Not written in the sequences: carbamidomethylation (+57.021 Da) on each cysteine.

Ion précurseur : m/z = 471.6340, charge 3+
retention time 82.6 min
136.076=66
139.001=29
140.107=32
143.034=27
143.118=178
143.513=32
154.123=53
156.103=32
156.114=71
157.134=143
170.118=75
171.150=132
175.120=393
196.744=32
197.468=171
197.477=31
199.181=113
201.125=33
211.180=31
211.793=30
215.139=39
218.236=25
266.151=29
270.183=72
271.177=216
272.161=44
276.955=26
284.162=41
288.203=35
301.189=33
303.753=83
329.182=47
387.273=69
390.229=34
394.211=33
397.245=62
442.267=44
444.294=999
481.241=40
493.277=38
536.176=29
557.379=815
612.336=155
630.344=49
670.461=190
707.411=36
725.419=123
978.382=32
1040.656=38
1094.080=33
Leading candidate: IGTGITSLILGVIR
P(correct): 99%
Mods: none | Molecular formula: C64H117N17O18 | Precursor mass error: +2.8 ppm | Matched intensity: 68% | From protein: Resistin (RETN, F6W1S0) | Location: 136-149 | Species: Equus caballus | Observed mass: 1411.880 Da
Fragment assignments: 175.120 is y1; 288.203 is y2; 387.273 is y3; 444.294 is y4; 557.379 is y5; 670.461 is y6; 272.161 is b3; 329.182 is b4; 442.267 is b5; 630.344 is b7; 271.177 is y2-NH3; 612.336 is b7-H2O; 725.419 is b8-H2O; 143.118 is a2; 301.189 is a4; 201.125 is internal SL; 215.139 is internal IT; 270.183 is internal LGV

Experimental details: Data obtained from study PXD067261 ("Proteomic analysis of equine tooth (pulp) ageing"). The sample was taken from Equus caballus. Sample details: material: dental pulp of cheek tooth; extract: guanidine hydrochloride extract. The protein sample was treated with trypsin for digestion. The mass spectrometer used for acquisition was Q Exactive HF.